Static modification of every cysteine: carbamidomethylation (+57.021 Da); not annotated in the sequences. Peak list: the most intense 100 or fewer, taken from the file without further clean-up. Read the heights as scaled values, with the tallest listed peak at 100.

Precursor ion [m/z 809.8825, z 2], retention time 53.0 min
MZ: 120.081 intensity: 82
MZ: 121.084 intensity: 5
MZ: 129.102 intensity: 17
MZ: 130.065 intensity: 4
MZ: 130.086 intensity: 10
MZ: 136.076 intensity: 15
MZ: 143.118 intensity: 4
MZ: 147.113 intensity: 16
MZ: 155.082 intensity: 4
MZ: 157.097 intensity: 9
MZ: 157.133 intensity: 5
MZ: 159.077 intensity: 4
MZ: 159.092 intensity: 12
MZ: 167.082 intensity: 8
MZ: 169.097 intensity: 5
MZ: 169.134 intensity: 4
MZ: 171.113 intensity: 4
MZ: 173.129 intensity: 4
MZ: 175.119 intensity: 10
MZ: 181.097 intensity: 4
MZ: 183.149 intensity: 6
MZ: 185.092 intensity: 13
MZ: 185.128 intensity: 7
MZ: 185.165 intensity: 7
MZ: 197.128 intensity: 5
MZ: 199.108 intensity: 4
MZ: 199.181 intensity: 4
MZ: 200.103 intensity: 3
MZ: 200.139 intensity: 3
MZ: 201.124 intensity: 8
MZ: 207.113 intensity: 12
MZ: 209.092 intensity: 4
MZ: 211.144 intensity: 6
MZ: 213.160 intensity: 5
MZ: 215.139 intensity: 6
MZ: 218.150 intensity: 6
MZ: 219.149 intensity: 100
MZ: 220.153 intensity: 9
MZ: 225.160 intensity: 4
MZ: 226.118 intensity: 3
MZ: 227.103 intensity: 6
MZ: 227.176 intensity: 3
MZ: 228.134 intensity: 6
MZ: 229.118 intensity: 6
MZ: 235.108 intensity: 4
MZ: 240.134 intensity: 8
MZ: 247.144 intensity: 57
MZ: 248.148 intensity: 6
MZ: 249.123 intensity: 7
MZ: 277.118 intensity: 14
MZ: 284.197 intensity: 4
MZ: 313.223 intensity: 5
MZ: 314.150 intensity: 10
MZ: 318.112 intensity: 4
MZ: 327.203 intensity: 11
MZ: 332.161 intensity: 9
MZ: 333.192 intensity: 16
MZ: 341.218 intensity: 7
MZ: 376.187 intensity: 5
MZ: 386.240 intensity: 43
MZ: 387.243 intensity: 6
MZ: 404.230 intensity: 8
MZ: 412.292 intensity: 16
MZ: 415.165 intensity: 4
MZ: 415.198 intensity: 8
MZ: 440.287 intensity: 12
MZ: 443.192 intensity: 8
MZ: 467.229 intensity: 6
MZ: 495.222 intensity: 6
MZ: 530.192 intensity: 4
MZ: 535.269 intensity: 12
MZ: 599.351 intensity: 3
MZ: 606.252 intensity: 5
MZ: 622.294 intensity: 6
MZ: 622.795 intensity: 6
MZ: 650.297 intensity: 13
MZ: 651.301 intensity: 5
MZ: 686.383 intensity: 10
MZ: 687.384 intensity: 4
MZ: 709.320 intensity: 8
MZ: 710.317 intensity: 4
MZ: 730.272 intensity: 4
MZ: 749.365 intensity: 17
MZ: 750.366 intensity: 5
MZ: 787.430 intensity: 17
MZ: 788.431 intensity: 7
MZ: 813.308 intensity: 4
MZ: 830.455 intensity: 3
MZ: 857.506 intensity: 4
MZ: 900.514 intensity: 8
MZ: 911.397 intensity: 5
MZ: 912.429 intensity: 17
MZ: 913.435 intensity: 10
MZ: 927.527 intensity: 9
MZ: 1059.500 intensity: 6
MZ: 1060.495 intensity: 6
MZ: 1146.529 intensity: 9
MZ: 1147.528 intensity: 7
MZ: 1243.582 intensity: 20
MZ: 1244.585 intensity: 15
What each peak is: 147.11 y1 +K | 333.19 y2 +W | 404.23 y3 +A | 535.27 y4 +M | 650.30 y5 +D | 749.37 y6 +V | 912.43 y7 +Y | 1059.50 y8 +F | 1146.53 y9 +S | 1243.58 y10 +P | 622.29 y10++ | 247.14 b2 +VF | 376.19 b3 +E | 129.10 y1-H2O | 130.09 y1-NH3 | 219.15 a2 | 157.10 internal-PS-CO | 167.08 internal-PS-H2O | 185.09 internal-PS | 199.11 internal-EP-CO | 207.11 internal-SF-CO | 209.09 internal-EP-H2O | 227.10 internal-EP | 235.11 internal-SF | 249.12 internal-FE-CO | 277.12 internal-FE | 314.15 internal-PSF-H2O | 318.11 internal-DMA | 332.16 internal-PSF | 495.22 internal-PSFY | 709.32 internal-PSFYVD | 120.08 imm F | 136.08 imm Y | 159.09 imm W | 121.08 imm F M+1 | 220.15 a2 M+1 | 248.15 b2 M+1 | 622.80 y10++ M+1 | 651.30 y5 M+1 | 710.32 internal-PSFYVD M+1 | 750.37 y6 M+1 | 913.44 y7 M+1 | 1060.50 y8 M+1 | 1147.53 y9 M+1 | 1244.59 y10 M+1
Rank 1: VFEPSFYVDMAWK (confident)
Modifications: none
Molecular formula: C79H107N15O20S
Theoretical neutral mass: 1617.7538 Da
Precursor error: -2.0 ppm
Bond coverage: 11 of 12

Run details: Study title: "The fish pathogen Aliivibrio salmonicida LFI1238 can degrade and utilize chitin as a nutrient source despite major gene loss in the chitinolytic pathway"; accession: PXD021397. Sample origin: Aliivibrio salmonicida LFI1238. The sample: strain: LFI1238; medium: minimal medium with 1% beta-chitin as sole carbon source; time: mid-exponential phase. The sample was digested using trypsin. Spectra from Q Exactive, fragmentation method HCD.